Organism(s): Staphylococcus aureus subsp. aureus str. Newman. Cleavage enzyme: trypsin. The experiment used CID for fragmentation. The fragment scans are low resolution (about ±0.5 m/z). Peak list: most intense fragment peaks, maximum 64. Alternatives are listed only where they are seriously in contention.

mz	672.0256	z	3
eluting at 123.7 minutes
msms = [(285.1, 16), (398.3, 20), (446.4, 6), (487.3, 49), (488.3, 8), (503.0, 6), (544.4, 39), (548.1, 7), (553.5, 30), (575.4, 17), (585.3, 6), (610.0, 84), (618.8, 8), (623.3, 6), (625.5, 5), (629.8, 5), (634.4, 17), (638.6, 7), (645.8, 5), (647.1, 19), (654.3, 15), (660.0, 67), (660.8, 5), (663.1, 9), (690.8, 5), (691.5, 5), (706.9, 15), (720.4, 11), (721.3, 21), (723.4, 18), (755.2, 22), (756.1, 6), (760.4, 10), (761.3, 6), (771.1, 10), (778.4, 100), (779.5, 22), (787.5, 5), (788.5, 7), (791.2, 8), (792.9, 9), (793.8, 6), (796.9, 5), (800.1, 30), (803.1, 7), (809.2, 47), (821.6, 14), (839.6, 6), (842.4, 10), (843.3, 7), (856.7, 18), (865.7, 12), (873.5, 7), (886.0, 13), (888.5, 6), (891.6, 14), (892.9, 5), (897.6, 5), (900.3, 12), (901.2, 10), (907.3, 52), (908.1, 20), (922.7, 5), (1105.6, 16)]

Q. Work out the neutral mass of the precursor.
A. 2013.055 Da, where the mass equals 3 times (m/z − 1.00728).

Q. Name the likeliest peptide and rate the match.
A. (cam)-LNLPDLPTTTIGSFPQSR - very likely, 85%

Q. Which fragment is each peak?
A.
b(2)	285.1
b(3)	398.3
y(8)++	446.4
y(4)	487.3
y(4) iso1	488.3
b(9)-H2O++	503.0
b(10)-H2O++	553.5
b(11)-H2O++	610.0
b(11)++	618.8
y(5)	634.4
y(6)	721.3
b(6)	723.4
y(14)++ or y(7)-H2O	760.4
y(7)	778.4
y(7) iso1	779.5
y(15)-H2O++	800.1
y(15)++	809.2
y(16)++	865.7
y(8)-H2O	873.5
y(8)	891.6
y(17)++	922.7
b(10)-H2O	1105.6

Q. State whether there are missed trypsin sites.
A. There are none.

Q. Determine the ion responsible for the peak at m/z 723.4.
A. The ion at m/z 723.4 is b(6), corresponding to the first 6 residues (LNLPDL), charge 1+.